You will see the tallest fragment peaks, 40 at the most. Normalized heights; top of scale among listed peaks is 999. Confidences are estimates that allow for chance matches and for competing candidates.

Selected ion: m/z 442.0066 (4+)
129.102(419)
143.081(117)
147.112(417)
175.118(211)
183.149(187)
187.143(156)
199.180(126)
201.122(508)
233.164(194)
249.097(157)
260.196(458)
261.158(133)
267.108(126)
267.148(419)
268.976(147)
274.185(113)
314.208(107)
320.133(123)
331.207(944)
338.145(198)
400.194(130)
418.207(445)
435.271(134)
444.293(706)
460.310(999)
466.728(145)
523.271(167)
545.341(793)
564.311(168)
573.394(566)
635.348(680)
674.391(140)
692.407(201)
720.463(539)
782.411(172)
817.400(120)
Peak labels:
129.10 → y(1)-H2O
147.11 → y(1)
187.14 → y(3)(2+)
260.20 → y(2)
314.21 → internal ISL
418.21 → b(7)(2+)
460.31 → y(4)
466.73 → b(8)(2+)
523.27 → b(9)(2+)
573.39 → y(5)
720.46 → y(6)
817.40 → b(7)-H2O
Candidate: FKHSFTSPIFISLLK (confidence 99%)
Modifications: none; Theoretical neutral mass: 1763.9974 Da; From protein: Inositol hexakisphosphate and diphosphoinositol-pentakisphosphate kinase (VIP1, Q06685); Protein positions: 557-571; Order taken from the database: F1-S7

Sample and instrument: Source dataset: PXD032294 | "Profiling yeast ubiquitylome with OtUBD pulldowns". Material from Saccharomyces cerevisiae was analysed. The study tests an affinity resin built from a high-affinity ubiquitin-binding domain (OtUBD) for enriching ubiquitylated proteins from budding yeast lysates. One experiment compares OtUBD resin with a control resin under native and denaturing lysis. A second compares OtUBD-enriched ubiquitylomes of wild-type yeast with E3 ligase deletion strains (bre1Δ, pib1Δ) by label-free quantitation. Recorded for this sample: material: whole cell lysate, affinity pulldown eluate; medium: YPD; time: mid-exponential phase. Cleaved with trypsin. MS instrument: Q Exactive.